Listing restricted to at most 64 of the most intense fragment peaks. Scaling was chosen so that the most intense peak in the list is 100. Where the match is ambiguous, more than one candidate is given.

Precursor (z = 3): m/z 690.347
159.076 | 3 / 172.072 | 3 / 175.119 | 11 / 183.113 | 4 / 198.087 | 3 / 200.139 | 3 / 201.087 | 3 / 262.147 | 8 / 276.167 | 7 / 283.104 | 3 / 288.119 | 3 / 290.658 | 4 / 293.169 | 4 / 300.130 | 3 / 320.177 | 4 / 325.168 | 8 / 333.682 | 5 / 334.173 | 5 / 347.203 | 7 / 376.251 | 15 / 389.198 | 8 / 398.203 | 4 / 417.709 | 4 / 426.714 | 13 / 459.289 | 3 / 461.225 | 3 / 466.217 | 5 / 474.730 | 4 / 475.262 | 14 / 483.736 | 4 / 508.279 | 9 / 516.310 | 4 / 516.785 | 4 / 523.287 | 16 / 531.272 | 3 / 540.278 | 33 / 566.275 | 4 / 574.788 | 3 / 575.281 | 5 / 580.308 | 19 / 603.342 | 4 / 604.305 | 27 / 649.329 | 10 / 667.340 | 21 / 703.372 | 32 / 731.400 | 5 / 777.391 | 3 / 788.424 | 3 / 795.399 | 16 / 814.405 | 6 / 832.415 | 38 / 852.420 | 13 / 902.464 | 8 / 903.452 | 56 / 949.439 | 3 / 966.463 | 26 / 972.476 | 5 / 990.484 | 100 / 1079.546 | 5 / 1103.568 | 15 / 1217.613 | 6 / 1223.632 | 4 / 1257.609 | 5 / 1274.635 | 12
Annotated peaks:
  175.119 y(1) +R
  276.167 y(2) +T
  347.203 y(3) +A
  475.262 y(4) +Q
  604.305 y(5) +E
  703.372 y(6) +V
  832.415 y(7) +E
  903.452 y(8) +A
  990.484 y(9) +S
  1103.568 y(10) +L
  1217.613 y(11) +N
  1274.635 y(12) +G
  376.251 b(1) +(tmtpro)-A
  523.287 b(2) +M(ox)
  580.308 b(3) +G
  667.340 b(4) +S
  795.399 b(5) +Q
  852.420 b(6) +G
  966.463 b(7) +N
  1079.546 b(8) +L
  814.405 y(7)-H2O
  972.476 y(9)-H2O
  1257.609 y(12)-NH3
  459.289 b(2)-CH4SO
  516.310 b(3)-CH4SO
  603.342 b(4)-CH4SO
  649.329 b(4)-H2O
  731.400 b(5)-CH4SO
  777.391 b(5)-H2O
  788.424 b(6)-CH4SO
  902.464 b(7)-CH4SO
  949.439 b(7)-NH3
  159.076 int SA
  172.072 int GN
  201.087 int AE
  288.119 int SAE
  300.130 int QGN
Putative peptide: (tmtpro)-AM(ox)GSQGNLSAEVEQATR (99%)
Modified residues: a TMTpro tag on the N-terminus and oxidation on M2; Chemical formula: C77[13C]7H142N24[15N]2O32S; Calculated monoisotopic mass: 2068.0180 Da; Share of listed intensity explained: 77%; From protein: V-type proton ATPase subunit G 2 (Atp6v1g2, Q9WTT4); Position in protein: 62-78; Measured neutral mass: 2068.019 Da; Specificity: one end was not made by the enzyme; Order taken from the database: none

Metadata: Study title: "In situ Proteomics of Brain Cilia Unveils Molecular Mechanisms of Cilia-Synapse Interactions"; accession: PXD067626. Sample origin: Mus musculus. Conditions of this sample: extract: streptavidin-enriched biotinylated proteins; fraction: fraction 4. Protease used: trypsin. Fragmentation = HCD.